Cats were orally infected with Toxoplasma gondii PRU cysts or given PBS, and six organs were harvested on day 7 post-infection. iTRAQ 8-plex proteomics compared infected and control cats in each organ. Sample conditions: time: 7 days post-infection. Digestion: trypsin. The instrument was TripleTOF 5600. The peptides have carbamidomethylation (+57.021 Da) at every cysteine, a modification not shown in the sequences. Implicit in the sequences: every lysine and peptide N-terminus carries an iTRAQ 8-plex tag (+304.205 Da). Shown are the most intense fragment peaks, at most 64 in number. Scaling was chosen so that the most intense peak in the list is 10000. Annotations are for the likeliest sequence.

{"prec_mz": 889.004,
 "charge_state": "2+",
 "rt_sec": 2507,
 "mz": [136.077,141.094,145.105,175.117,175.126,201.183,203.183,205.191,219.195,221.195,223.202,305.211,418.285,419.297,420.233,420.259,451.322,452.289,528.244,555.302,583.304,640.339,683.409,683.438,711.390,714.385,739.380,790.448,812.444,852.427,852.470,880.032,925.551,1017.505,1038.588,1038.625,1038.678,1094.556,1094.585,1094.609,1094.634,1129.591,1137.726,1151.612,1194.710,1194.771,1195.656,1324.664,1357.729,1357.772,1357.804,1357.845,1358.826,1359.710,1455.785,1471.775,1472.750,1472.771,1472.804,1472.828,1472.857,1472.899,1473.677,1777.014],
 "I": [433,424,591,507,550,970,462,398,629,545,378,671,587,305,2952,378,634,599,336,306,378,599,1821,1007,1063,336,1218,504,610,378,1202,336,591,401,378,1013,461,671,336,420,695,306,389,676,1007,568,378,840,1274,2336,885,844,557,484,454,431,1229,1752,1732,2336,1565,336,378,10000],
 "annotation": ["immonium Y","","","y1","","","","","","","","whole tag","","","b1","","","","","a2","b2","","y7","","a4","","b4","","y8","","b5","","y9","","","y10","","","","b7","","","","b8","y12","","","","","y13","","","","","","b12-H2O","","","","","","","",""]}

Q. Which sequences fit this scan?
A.
* DYGVLLEGPGIALR	very high, 99%